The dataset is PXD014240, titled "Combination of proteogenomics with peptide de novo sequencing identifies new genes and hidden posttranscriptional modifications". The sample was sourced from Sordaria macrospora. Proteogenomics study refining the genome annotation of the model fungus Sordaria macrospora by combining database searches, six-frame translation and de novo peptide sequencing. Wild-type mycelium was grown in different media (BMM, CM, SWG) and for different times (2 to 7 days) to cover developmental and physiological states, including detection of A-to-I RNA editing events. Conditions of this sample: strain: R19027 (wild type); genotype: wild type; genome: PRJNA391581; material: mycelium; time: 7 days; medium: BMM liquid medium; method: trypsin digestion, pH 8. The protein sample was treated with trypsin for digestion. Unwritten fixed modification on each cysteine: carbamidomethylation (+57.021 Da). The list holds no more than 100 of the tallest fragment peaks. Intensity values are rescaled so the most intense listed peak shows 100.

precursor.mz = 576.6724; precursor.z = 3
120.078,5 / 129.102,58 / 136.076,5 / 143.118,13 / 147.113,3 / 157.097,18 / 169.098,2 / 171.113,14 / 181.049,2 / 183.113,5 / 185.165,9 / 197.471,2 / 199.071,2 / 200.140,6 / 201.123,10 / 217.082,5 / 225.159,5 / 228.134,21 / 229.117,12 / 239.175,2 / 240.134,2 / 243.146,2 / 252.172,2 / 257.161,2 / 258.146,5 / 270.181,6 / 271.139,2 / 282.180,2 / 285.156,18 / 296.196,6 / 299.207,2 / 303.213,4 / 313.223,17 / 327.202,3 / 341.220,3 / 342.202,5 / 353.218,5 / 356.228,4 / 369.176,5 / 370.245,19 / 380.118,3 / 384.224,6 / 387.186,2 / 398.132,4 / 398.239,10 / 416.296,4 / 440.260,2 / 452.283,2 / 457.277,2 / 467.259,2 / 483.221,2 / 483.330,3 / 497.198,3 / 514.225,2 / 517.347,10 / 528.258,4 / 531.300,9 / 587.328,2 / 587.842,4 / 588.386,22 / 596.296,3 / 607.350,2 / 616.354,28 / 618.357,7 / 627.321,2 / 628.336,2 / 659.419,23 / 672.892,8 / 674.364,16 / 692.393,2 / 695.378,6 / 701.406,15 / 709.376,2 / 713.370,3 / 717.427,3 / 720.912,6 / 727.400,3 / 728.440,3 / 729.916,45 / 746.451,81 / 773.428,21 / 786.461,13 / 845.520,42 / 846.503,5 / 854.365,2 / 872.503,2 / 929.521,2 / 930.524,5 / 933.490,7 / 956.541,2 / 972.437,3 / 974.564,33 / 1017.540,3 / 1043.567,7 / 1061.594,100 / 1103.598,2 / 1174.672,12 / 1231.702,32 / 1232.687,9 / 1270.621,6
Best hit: GVIGGIGLSEVSAATIRK
Probability correct: 0.99
Modified residues: none
Calculated mass: 1726.9941 Da
Error: +0.7 ppm
Share of listed intensity explained: 74%
Measured neutral mass: 1726.995 Da
Labelled peaks: 1061.594 is y10; 746.451 is y7; 129.102 is a2; 729.916 is y15++; 845.520 is y8; 974.564 is y9; 1231.702 is y12; 616.354 is y12++; 659.419 is y6; 588.386 is y5; 228.134 is internal-IGG; 285.156 is internal-GGIG; 157.097 is b2; 701.406 is y14++; 171.113 is internal-IG; 786.461 is y16++; 143.118 is internal-IG-CO; 1174.672 is y11; 229.117 is internal-EV; 517.347 is y4; 201.123 is internal-LS; 531.300 is y10++; 672.892 is y13++; 270.181 is b3; 720.912 is y15-H2O++; 200.140 is y3-NH3++; 384.224 is b5; 183.113 is internal-LS-H2O; 217.082 is internal-SE; 258.146 is internal-GLS; 303.213 is y2; 356.228 is a5; 587.842 is y11++; 416.296 is y3; 327.202 is b4; 147.113 is y1; 341.220 is internal-IGGI; 728.440 is y7-H2O; 387.186 is internal-GLSE; 607.350 is y12-H2O++; 299.207 is a4; 240.134 is internal-GLS-H2O; 252.172 is b3-H2O; 199.071 is internal-SE-H2O